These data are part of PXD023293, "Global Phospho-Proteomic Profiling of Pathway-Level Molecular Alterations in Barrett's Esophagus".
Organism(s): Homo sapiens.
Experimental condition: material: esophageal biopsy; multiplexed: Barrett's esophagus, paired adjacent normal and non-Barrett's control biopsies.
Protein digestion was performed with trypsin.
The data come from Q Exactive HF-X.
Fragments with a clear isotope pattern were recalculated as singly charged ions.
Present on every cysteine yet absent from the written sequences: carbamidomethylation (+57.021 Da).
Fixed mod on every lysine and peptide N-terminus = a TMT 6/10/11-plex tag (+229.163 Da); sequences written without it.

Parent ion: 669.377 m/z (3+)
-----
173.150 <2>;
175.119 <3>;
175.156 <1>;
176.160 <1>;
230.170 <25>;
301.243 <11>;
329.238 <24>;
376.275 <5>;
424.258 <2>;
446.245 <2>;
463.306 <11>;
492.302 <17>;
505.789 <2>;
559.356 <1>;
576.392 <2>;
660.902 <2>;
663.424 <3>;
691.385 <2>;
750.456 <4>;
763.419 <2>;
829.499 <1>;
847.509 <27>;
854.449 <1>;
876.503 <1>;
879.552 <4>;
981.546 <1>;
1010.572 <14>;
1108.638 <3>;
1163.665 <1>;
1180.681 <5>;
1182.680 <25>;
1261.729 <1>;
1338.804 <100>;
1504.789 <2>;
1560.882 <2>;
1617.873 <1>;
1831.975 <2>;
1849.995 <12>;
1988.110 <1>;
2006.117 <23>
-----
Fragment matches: {"y1": 175.119, "whole tag": 230.170, "b2": 446.245, "y5": 559.356, "y9": 1261.729, "b10": 1504.789, "y12": 1560.882, "b11": 1617.873, "parent": 2006.117}
Putative peptide: TDVAESEKEGLLTR
Probability: 90%
Modified residues: only the fixed ones | Molecular formula: C80[13C]8H150N20[15N]2O30 | Calculated monoisotopic mass: 2005.1097 Da | Bond coverage: 6 of 13 | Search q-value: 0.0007 | Precursor neutral mass: 2005.109 Da